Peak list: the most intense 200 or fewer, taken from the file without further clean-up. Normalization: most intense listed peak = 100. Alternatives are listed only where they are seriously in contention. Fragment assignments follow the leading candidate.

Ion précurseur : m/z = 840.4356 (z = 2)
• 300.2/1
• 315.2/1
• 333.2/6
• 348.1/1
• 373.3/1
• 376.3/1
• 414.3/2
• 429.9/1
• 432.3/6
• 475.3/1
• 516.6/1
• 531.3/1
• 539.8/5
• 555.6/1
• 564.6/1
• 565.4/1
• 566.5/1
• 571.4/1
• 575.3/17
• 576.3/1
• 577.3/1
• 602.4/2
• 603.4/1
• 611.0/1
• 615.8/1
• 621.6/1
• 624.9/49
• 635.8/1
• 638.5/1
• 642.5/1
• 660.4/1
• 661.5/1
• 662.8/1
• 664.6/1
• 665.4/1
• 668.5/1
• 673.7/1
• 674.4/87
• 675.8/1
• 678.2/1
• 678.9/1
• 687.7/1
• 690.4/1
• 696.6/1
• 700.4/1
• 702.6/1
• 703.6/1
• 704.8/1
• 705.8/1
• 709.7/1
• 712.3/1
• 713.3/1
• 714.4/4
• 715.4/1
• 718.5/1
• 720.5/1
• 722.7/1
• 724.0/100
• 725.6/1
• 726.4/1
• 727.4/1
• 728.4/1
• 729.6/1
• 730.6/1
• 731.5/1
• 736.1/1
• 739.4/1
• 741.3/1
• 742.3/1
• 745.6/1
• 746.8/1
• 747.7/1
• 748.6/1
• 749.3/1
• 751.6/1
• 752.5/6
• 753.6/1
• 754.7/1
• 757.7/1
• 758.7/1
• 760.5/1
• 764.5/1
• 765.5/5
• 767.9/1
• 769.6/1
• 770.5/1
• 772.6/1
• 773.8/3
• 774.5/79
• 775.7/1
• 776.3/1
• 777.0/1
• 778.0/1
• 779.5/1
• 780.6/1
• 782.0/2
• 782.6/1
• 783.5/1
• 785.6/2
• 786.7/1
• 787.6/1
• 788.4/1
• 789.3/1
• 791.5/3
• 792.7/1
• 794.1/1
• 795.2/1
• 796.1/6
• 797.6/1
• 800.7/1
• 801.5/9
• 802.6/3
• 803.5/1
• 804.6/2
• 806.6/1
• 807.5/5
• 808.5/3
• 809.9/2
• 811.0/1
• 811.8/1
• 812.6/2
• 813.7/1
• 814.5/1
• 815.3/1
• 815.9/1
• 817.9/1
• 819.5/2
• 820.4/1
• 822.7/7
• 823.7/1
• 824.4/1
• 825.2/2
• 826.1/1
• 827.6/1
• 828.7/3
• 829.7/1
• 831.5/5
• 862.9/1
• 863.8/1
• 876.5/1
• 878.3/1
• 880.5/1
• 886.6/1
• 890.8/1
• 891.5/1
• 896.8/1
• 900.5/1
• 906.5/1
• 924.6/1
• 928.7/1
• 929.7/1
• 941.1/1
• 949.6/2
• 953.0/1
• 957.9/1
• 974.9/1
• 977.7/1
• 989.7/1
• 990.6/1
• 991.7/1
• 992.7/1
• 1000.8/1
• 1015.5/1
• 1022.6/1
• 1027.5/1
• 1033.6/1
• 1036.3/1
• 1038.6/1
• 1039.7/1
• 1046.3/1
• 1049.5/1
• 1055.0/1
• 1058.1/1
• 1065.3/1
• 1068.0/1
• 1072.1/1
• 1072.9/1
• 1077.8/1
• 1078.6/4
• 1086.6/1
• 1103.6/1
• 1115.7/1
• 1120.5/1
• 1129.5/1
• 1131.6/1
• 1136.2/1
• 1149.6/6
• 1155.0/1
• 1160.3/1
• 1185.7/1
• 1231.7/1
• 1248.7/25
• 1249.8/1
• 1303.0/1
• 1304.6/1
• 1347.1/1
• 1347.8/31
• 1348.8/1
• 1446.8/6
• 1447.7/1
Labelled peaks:
333.2,y3 +VTN
432.3,y4 +V
949.6,b6
1078.6,b7 +E
1149.6,b8 +A
1248.7,b9 +V
1347.8,b10 +V
1446.8,b11 +V
714.4,y7-NH3
785.6,b5-NH3
774.5,a5
831.5,prec-H2O^2+
715.4,y7-NH3 isotope
786.7,b5-NH3 isotope
1249.8,b9 isotope
1348.8,b10 isotope
1447.7,b11 isotope
Sequence: [+229.1629]-INNAC[+57.0215]FEAVVVTN (prob. 0.99)
Modifications: a TMT 6/10/11-plex tag on the N-terminus and carbamidomethylation on C5 | Elemental formula: C70[13C]4H119N18[15N]O23S | Error: +0.9 ppm | Organism: Homo sapiens | Observed mass: 1678.857 Da

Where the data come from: In terms of species, the sample is from Homo sapiens. Conditions of this sample: run type: fraction series; strain: Jurkat; material: cells; health: T-cell acute lymphoblastic leukemia cell line; time: 4 hours; tmt channels: vehicle (DMSO) x3, ALV1 1 µM, ALV2 1 µM; fraction: 22. Proteolysis was carried out with trypsin. The instrument was Orbitrap Fusion Lumos, and the fragmentation method was CID. Expect fragment mass errors of up to 0.5 m/z.